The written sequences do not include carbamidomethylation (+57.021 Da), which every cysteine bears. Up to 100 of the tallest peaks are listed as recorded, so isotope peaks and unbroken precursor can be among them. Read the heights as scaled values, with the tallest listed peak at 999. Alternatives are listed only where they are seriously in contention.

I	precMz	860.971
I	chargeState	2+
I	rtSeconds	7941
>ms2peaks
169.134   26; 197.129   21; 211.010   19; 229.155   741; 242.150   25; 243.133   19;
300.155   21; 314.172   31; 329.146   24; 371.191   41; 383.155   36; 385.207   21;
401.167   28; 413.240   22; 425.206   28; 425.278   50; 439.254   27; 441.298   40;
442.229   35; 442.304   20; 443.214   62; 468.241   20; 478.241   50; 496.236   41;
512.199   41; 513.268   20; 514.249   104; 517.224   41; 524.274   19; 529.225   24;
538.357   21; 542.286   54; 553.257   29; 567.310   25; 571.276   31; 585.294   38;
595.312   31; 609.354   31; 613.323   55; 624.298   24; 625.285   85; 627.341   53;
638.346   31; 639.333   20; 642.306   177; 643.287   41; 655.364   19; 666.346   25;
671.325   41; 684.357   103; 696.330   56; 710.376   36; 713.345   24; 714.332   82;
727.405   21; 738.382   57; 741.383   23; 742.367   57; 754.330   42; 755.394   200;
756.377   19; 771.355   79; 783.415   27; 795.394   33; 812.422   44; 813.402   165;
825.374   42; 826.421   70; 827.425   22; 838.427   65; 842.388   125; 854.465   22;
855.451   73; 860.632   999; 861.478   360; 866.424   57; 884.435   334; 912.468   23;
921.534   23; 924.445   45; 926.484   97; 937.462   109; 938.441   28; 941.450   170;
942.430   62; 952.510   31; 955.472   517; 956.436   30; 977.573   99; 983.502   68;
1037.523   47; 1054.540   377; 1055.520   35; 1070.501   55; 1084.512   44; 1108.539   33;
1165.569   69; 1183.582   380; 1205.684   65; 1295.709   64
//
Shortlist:
  LQEAAELEAVELPVPI, secure, 99%
Elemental formula: C78H129N17O26; Monoisotopic mass: 1719.9295 Da; Intensity explained: 45%; Backbone bonds with an ion: 12 of 15; Protein's organism: Homo sapiens; Order taken from the database: L1-Q2, P13-V14, P15-I16
Peaks accounted for: 229.155 y2 | 955.472 b9 | 1183.582 b11 | 1054.540 b10 | 884.435 b8 | 755.394 b7 | 642.306 b6 | 937.462 b9-H2O | 625.285 b6-NH3 | 1165.569 b11-H2O | 443.214 int(AELE) | 866.424 b8-H2O | 425.278 y4 | 1037.523 b10-NH3 | 496.236 b5-NH3 | 371.191 b3 | 442.229 b4 | 314.172 int(AEL) | 938.441 b9-NH3 | 401.167 int(EAAE) | 425.206 b4-NH3 | 439.254 int(VELP) | 169.134 int(PV-CO) | 242.150 b2 | 329.146 int(QEA) | 624.298 b6-H2O | 413.240 int(LEAV) | 538.357 y5 | 385.207 int(AAEL) | 300.155 int(EAV) | 197.129 int(PV) | 513.268 b5 | 243.133 int(EL)

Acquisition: The biological source of the sample is Homo sapiens. Recorded for this sample: material: synovial tissue biopsy; clinical group: rheumatoid arthritis, lymphoid pathotype; treatment: none (treatment-naive); extract: total proteome. The digestion used trypsin. Mass spectrometer used: Q Exactive.